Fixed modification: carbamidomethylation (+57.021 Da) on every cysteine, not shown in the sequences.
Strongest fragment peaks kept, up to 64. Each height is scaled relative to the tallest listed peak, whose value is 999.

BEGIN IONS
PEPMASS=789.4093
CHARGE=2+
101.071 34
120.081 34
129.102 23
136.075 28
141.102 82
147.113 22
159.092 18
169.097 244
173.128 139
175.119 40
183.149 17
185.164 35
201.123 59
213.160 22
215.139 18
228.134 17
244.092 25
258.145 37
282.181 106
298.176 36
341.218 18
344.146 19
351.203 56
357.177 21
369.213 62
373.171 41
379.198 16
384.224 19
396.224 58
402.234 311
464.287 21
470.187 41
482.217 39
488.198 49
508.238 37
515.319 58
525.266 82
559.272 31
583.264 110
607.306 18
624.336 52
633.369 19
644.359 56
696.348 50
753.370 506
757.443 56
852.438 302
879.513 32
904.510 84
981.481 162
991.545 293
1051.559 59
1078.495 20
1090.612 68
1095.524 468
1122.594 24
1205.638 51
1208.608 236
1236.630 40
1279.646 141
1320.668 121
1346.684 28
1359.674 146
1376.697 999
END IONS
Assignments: immonium F at 120.081 | y1-H2O+ at 129.102 | y1+ at 147.113 | b3+ at 258.145 | internal-IDD at 344.146 | b4+ at 373.171 | y4-H2O+ at 384.224 | y4+ at 402.234 | b5-H2O+ at 470.187 | b5+ at 488.198 | y5+ at 515.319 | y6+ at 644.359 | y7+ at 757.443 | y8+ at 904.510 | y9+ at 991.545 | y10+ at 1090.612 | y11+ at 1205.638 | y12+ at 1320.668
Best match: SGIDDVSFIELPGTK, probability 0.99
Modified residues: none
Elemental formula: C70H112N16O25
Calculated mass: 1576.7985 Da
Precursor mass error: +3.5 ppm
Bond coverage: 10 of 14
Protein match: Harpin binding protein 1 (HBP1, E0X584)
Location: 55-69
Cleavage: one end was not made by the enzyme
Looks chimeric with: SLPALNEVGLTCFR (2+, m/z 788.91): y1+ at 175.119 | b2+ at 201.123 | b3+ at 298.176 | b4+ at 369.213 | y3+ at 482.217 | y4+ at 583.264 | y5+ at 696.348 | y6+ at 753.370 | y7+ at 852.438 | y8+ at 981.481 | y9+ at 1095.524 | y10+ at 1208.608 | y11+ at 1279.646 | y12+ at 1376.697

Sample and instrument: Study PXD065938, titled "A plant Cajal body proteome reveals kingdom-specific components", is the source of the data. Species: Nicotiana benthamiana. Sample conditions: material: leaf nuclear fractions and isolated Cajal bodies; extract: fluorescence-activated sorted nuclei and particles, crosslink reversed; method: label-free, Orbitrap Exploris 480, top20 HCD; pooled peak list. Digestion: trypsin. Note that fragments of known charge are reported as if singly charged.